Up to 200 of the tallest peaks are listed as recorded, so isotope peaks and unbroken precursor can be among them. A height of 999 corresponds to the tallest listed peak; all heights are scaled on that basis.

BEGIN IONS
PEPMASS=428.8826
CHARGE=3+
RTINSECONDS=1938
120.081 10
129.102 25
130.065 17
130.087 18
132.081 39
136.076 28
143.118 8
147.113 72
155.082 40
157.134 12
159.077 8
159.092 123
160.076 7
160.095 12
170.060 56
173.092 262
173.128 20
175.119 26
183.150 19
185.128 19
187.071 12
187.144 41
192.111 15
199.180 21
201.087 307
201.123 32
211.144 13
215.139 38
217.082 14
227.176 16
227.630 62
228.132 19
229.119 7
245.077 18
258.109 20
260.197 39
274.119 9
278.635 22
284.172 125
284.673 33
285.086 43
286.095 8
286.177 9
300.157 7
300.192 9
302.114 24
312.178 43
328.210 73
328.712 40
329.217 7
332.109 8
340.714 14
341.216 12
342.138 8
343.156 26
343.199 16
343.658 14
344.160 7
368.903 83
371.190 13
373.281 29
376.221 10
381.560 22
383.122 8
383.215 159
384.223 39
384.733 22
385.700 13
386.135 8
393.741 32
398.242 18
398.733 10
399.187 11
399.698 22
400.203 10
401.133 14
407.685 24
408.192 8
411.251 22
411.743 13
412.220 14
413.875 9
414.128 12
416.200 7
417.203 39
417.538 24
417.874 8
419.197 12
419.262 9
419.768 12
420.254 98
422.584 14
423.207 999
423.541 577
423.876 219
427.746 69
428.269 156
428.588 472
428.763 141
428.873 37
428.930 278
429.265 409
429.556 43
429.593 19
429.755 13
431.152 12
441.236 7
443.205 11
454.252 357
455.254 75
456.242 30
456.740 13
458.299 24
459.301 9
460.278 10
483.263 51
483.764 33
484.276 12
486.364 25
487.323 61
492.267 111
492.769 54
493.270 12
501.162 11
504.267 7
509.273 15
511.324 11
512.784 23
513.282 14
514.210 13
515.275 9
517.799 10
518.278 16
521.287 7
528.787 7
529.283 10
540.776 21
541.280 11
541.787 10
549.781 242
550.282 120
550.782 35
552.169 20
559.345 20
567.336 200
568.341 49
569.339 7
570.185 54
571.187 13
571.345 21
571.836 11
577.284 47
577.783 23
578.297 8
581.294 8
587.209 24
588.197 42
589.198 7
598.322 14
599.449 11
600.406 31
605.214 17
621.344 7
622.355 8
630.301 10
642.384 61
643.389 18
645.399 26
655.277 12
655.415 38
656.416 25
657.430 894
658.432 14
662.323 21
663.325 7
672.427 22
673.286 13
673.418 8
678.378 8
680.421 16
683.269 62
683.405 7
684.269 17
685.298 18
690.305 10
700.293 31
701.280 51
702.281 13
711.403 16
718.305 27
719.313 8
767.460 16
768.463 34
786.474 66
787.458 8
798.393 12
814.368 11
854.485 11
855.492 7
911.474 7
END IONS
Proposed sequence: WDESSILAAHR
Reliability: 99%
Modifications: none | Explained intensity: 42% | Observed mass: 1283.626 Da
Fragment annotation: 175.119 is y1 | 312.178 is y2 | 383.215 is y3 | 192.111 is y3^2 | 454.252 is y4 | 227.630 is y4^2 | 567.336 is y5 | 284.172 is y5^2 | 680.421 is y6 | 340.714 is y6^2 | 767.460 is y7 | 854.485 is y8 | 492.267 is y9^2 | 549.781 is y10^2 | 302.114 is b2 | 431.152 is b3 | 718.305 is b6 | 483.263 is y9-H2O^2 | 540.776 is y10-H2O^2 | 587.209 is b5-H2O | 700.293 is b6-H2O | 274.119 is a2 | 690.305 is a6 | 423.207 is parent-NH3^3 | 157.134 is internal LA-CO | 173.128 is internal SI-CO | 185.128 is internal LA | 199.180 is internal IL-CO | 201.123 is internal SI | 217.082 is internal ES | 227.176 is internal IL | 245.077 is internal DE | 332.109 is internal DES | 159.092 is imm(W) | 160.095 is imm(W) isotope | 228.132 is y4^2 isotope | 284.673 is y5^2 isotope | 341.216 is y6^2 isotope | 384.223 is y3 isotope | 423.541 is parent-NH3^3 isotope | 423.876 is parent-NH3^3 2nd isotope | 455.254 is y4 isotope | 483.764 is y9-H2O^2 isotope | 492.769 is y9^2 isotope | 493.270 is y9^2 2nd isotope | 541.280 is y10-H2O^2 isotope | 550.282 is y10^2 isotope | 550.782 is y10^2 2nd isotope | 568.341 is y5 isotope | 569.339 is y5 2nd isotope | 719.313 is b6 isotope | 855.492 is y8 isotope

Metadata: The sample: run type: standard. The fragmentation method was HCD. Material: synthetic peptides.